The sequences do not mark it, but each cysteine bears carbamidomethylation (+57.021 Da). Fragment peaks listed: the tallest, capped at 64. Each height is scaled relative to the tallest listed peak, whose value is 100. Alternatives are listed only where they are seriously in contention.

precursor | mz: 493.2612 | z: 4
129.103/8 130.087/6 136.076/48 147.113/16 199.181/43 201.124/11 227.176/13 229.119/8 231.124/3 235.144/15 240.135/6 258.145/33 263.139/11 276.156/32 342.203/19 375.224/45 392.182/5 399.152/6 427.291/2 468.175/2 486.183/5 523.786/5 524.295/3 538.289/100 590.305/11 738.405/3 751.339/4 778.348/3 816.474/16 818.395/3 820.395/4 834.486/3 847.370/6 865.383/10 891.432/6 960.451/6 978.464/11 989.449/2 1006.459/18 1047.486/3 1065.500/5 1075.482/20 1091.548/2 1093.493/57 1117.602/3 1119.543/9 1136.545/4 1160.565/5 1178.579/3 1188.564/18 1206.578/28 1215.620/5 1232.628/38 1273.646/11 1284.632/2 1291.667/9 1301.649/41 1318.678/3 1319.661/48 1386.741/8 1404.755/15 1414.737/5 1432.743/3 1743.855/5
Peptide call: IIDINKHPDADSLYVEK
Estimated confidence: 99%
Lower-ranked matches: none close
Modified residues: none | Monoisotopic mass: 1969.0157 Da | Precursor mass error: +0.0 ppm | Intensity explained: 69% | Backbone bonds with an ion: 11 of 16 | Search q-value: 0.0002 | Order taken from the database: I4-H7, P8-D9
Ion assignments: 147.11: y1; 276.16: y2; 375.22: y3; 538.29: y4; 738.41: y6; 1136.55: y10; 1743.86: y15; 227.18: b2; 342.20: b3; 834.49: b7; 523.79: b9++; 1117.60: b10; 1232.63: b11; 1319.66: b12; 1432.74: b13; 129.10: y1-H2O; 130.09: y1-NH3; 258.15: y2-H2O; 816.47: b7-H2O; 1301.65: b12-H2O; 1414.74: b13-H2O; 199.18: a2; 1291.67: a12; 1404.76: a13; 201.12: internal SL; 229.12: internal ID; 235.14: internal YV-CO; 263.14: internal YV; 392.18: internal YVE; 399.15: internal PDAD; 486.18: internal PDADS; 136.08: imm Y

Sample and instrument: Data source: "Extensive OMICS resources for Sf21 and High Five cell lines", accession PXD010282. The study's record names Spodoptera frugiperda and Trichoplusia ni. Sample conditions: strain: High Five; material: cells; extract: tryptic peptides, high pH reversed-phase prefractionated; method: MaxQuant Andromeda peak list, HCD FTMS. Protein cleavage by trypsin. Fragment peaks have been charge-reduced to 1+ wherever their charge could be determined.